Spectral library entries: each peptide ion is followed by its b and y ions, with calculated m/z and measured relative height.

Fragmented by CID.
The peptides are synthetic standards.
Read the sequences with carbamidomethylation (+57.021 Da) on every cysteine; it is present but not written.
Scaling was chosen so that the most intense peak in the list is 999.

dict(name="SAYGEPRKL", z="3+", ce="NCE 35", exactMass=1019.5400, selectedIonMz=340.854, masses=np.array([132.102, 159.076, 257.179, 322.140, 350.211, 431.743, 445.230, 467.261, 508.204, 513.351]), heights=np.array([20, 340, 370, 40, 270, 999, 20, 210, 40, 30]), assignment=["y1", "b2", "y4²⁺", "b3", "y6²⁺", "y7²⁺", "b8²⁺", "y8²⁺", "b5", "y4"])

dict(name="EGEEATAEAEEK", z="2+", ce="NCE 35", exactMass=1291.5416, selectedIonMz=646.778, masses=np.array([276.155, 316.114, 389.185, 405.198, 445.157, 476.235, 489.225, 516.194, 553.746, 582.257, 605.278, 617.241, 676.315, 688.278, 777.362, 817.321, 848.400, 888.358, 977.442, 1017.401, 1106.485, 1146.443, 1163.506]), heights=np.array([100, 50, 30, 120, 60, 440, 20, 110, 60, 80, 460, 110, 719, 50, 999, 70, 490, 50, 190, 80, 20, 40, 10]), assignment=["y2", "b3", "y7²⁺", "y3", "b4", "y4", "y9²⁺", "b5", "y10²⁺", "y11²⁺", "y5", "b6", "y6", "b7", "y7", "b8", "y8", "b9", "y9", "b10", "y10", "b11", "y11"])

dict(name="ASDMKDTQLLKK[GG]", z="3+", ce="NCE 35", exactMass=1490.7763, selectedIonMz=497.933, masses=np.array([159.076, 251.671, 261.156, 274.103, 308.213, 372.242, 375.160, 389.251, 405.144, 422.766, 439.190, 502.335, 533.239, 544.327, 552.274, 609.847, 615.419, 616.321, 648.266, 667.361, 710.877, 743.477, 749.313, 877.372, 990.456, 1103.540]), heights=np.array([110, 40, 200, 60, 110, 40, 50, 230, 70, 80, 230, 150, 30, 170, 60, 380, 579, 270, 90, 999, 400, 20, 70, 210, 40, 30]), assignment=["b2", "y3²⁺", "y1", "b3", "y4²⁺", "y5²⁺", "b7²⁺", "y2", "b4", "y6²⁺", "b8²⁺", "y3", "b5", "y8²⁺", "b10²⁺", "y9²⁺", "y4", "b11²⁺", "b6", "y10²⁺", "y11²⁺", "y5", "b7", "b8", "b9", "b10"])

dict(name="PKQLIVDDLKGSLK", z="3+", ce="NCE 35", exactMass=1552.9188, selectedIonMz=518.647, masses=np.array([226.155, 260.197, 266.676, 290.694, 323.218, 340.229, 347.229, 354.214, 380.732, 397.742, 404.250, 438.245, 455.256, 467.298, 487.779, 532.345, 544.322, 575.845, 580.382, 600.864, 604.356, 645.429, 647.872, 664.893, 679.450, 704.414, 728.940, 760.456, 794.477, 875.483, 909.504, 974.552, 1022.588, 1087.636]), heights=np.array([233, 111, 22, 11, 522, 22, 22, 122, 233, 100, 244, 89, 100, 122, 200, 144, 122, 44, 144, 433, 33, 155, 111, 999, 111, 289, 377, 111, 100, 200, 200, 178, 33, 78]), assignment=["b2", "y2", "y5²⁺", "b5²⁺", "y6²⁺", "b6²⁺", "y3", "b3", "y7²⁺", "b7²⁺", "y4", "y8²⁺", "b8²⁺", "b4", "y9²⁺", "y5", "y10²⁺", "b10²⁺", "b5", "y11²⁺", "b11²⁺", "y6", "b12²⁺", "y12²⁺", "b6", "b13²⁺", "y13²⁺", "y7", "b7", "y8", "b8", "y9", "b9", "y10"])

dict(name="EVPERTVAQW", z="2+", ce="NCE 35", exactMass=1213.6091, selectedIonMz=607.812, masses=np.array([205.097, 229.118, 333.156, 404.193, 493.756, 505.767, 760.410, 811.431, 882.468, 986.505, 1010.527]), heights=np.array([50, 20, 50, 50, 999, 90, 10, 60, 50, 120, 60]), assignment=["y1", "b2", "y2", "y3", "y8²⁺", "b9²⁺", "y6", "b7", "b8", "y8", "b9"])

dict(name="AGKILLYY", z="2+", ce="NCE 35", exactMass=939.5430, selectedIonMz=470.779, masses=np.array([182.081, 257.161, 345.145, 370.245, 380.242, 458.229, 483.329, 571.313, 596.413, 684.397, 759.476, 812.492]), heights=np.array([430, 30, 599, 70, 120, 230, 290, 60, 649, 50, 999, 30]), assignment=["y1", "b3", "y2", "b4", "b7²⁺", "y3", "b5", "y4", "b6", "y5", "b7", "y6"])

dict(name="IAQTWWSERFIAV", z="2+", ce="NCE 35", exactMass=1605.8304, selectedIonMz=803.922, masses=np.array([302.207, 414.235, 449.276, 504.269, 579.788, 597.309, 600.314, 605.377, 653.322, 709.864, 711.862, 734.420, 745.383, 747.380, 786.393, 821.452, 873.425, 1002.468, 1007.531, 1158.569, 1193.610, 1294.658, 1305.637, 1418.722]), heights=np.array([30, 10, 30, 30, 240, 40, 80, 50, 859, 999, 40, 40, 609, 240, 569, 80, 30, 40, 130, 100, 30, 20, 170, 80]), assignment=["y3", "b4", "y4", "y8²⁺", "b9²⁺", "y9²⁺", "b5", "y5", "b10²⁺", "b11²⁺", "y11²⁺", "y6", "b12²⁺", "y12²⁺", "b6", "y7", "b7", "b8", "y8", "b9", "y9", "y10", "b10", "b11"])